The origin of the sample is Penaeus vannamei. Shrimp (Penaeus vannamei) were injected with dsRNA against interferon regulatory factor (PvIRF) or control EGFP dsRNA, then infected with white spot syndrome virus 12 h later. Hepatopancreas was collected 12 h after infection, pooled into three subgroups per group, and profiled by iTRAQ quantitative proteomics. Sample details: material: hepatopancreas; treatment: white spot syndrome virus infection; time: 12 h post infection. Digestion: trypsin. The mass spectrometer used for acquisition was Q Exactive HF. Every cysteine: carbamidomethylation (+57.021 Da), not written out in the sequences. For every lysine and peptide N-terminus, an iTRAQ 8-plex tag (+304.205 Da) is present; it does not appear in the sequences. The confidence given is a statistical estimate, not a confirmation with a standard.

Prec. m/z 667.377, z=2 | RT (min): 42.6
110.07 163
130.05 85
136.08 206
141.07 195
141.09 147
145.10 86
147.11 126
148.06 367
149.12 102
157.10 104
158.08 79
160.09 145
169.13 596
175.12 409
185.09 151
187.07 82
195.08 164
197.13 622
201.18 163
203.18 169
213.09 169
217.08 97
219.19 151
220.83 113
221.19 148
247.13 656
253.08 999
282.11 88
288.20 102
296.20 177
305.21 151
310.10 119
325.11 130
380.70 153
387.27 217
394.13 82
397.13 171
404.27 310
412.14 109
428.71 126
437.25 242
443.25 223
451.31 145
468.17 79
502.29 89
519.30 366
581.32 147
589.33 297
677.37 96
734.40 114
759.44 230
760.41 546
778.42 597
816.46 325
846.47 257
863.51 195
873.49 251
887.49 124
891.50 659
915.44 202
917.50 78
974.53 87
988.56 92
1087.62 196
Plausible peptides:
1) VDTGTLPVVE, firm
Calculated monoisotopic mass: 1332.7444 Da; Matched intensity: 34%; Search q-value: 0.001; Source protein: Uncharacterized protein (C7M84_009146, A0A3R7M492); Protein's organism: Penaeus vannamei; Observed mass: 1332.739 Da; Residues the ladder does not order: T3-G4
Peak assignments:
130.05,y1-H2O
148.06,y1
247.13,y2
296.20,internal PVV
404.27,b1
443.25,y4
519.30,b2
677.37,b4
760.41,b5-H2O
778.42,b5
863.51,a6
873.49,b6-H2O
891.50,b6
988.56,b7
1087.62,b8